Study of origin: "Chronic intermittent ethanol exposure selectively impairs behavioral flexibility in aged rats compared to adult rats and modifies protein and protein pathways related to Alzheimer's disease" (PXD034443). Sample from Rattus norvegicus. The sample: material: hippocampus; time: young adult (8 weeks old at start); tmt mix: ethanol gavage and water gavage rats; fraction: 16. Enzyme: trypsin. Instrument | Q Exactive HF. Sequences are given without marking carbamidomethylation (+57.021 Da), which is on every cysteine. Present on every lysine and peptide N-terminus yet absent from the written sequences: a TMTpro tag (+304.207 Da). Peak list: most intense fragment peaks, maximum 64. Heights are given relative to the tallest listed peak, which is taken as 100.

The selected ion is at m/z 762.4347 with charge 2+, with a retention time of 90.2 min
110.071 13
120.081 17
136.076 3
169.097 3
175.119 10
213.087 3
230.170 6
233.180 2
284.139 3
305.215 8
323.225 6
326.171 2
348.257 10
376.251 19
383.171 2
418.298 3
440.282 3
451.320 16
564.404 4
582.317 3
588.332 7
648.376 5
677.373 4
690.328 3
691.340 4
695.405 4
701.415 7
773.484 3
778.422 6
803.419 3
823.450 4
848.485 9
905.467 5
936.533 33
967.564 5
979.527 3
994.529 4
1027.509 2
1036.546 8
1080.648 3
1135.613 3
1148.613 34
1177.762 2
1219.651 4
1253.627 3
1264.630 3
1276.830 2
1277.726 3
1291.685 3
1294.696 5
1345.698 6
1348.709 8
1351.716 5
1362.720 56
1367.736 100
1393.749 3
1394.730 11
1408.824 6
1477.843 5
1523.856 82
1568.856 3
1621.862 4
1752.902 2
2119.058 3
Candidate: APDIFMGVLTR
How sure: 99%
Chemical formula: C63[13C]7H115N15[15N]2O18S
Calculated monoisotopic mass: 1522.8502 Da
Error: +3.0 ppm
Explained intensity: 42%
Cleavages seen: 8 of 10
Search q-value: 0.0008
Annotated peaks:
- 120.081: F immonium
- 175.119: y1
- 305.215: tag ion
- 326.171: internal-PDI
- 348.257: a1
- 376.251: b1
- 588.332: b3
- 701.415: b4
- 823.450: y7
- 848.485: b5
- 936.533: y8
- 979.527: b6
- 1036.546: b7
- 1135.613: b8
- 1148.613: y10
- 1523.856: p